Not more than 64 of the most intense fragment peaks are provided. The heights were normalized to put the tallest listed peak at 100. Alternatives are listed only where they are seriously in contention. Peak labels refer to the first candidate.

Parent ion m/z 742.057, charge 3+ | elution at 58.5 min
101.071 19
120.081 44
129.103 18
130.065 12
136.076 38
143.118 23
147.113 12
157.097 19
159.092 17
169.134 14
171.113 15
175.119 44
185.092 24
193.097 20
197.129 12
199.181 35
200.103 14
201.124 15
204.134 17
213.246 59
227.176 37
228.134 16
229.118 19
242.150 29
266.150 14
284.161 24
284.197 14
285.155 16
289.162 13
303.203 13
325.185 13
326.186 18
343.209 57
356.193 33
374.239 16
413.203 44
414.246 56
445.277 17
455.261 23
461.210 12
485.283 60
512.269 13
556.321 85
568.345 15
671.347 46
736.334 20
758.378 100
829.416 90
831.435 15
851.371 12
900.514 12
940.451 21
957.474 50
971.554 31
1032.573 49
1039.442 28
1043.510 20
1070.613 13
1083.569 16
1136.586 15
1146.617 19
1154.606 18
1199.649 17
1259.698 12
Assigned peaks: imm. Q = 101.07; a2 = 129.10; internal AV-CO = 143.12; b2 = 157.10; internal AV = 171.11; y1 = 175.12; internal QA = 200.10; internal LD-CO = 201.12; internal LD = 229.12; internal LQ = 242.15; internal AVL = 284.20; b3 = 285.16; y3-NH3 = 326.19; y3 = 343.21; b4 = 356.19; y4 = 414.25; b5 = 455.26; y5 = 485.28; y6 = 556.32; b6 = 568.35; y7 = 671.35; y8 = 758.38; y9 = 829.42; y10-NH3 = 940.45; y10 = 957.47; b11 = 1083.57; b12-H2O = 1136.59; b12 = 1154.61
Candidate: VGQAVLDTLEGALQASDAAAPAR, probability 99%
Elemental formula: C94H158N28O34; Calculated monoisotopic mass: 2223.1495 Da; Bond coverage: 16 of 22; Protein match: Tubulin polyglutamylase complex subunit 1 (TPGS1, Q6ZTW0); Protein's organism: Homo sapiens
Apparently also in the isolation window: SPVEVAQDVLAAVGK (2+, m/z 741.91): y1 = 147.11; b2 = 185.09; y2 = 204.13; b3 = 284.16; y3 = 303.20; y4 = 374.24; b4 = 413.20; y5 = 445.28; b5 = 512.27; y9 = 900.51; y10 = 971.55

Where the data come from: Sample conditions: material: SDS-PAGE gel band of immunoprecipitate; treatment: immunoprecipitation with monoclonal antibody; extract: antibody pull-down, in-gel digest. Enzyme: trypsin. Peptides were fragmented with HCD.